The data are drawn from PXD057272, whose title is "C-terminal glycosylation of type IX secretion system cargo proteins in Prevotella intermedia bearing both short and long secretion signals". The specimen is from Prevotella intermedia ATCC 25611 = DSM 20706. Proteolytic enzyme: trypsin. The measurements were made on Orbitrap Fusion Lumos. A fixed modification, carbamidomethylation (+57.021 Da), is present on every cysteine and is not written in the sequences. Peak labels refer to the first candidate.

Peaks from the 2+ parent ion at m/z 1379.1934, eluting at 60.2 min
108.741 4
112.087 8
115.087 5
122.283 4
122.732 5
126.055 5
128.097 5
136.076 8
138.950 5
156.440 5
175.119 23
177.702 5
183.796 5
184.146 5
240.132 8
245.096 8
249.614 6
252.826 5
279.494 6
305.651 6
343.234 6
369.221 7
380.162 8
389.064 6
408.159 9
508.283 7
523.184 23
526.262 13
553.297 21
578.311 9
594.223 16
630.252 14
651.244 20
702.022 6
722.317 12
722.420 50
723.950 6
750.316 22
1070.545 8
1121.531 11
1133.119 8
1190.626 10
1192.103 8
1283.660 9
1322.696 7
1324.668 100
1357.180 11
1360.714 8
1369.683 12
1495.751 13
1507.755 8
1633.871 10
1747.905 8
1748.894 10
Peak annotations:
y1 +R: 175.119
y12: 1324.668
y15 +PVI: 1633.871
y16 +N: 1747.905
b2 +[Acetyl]-MA: 245.096
b3 +Y: 408.159
b4 +D: 523.184
b5 +A: 594.223
b6 +G: 651.244
b7 +V: 750.316
y24-H2O++: 1283.660
a3: 380.162
a7: 722.317
imm(R-NH3): 112.087
imm(Y): 136.076
y16 isotope: 1748.894
Plausible peptides: {"[Acetyl]-MAYDAGVFINPVIPPACAPQDTLVR": "40%"}
Neutral mass: 2756.372 Da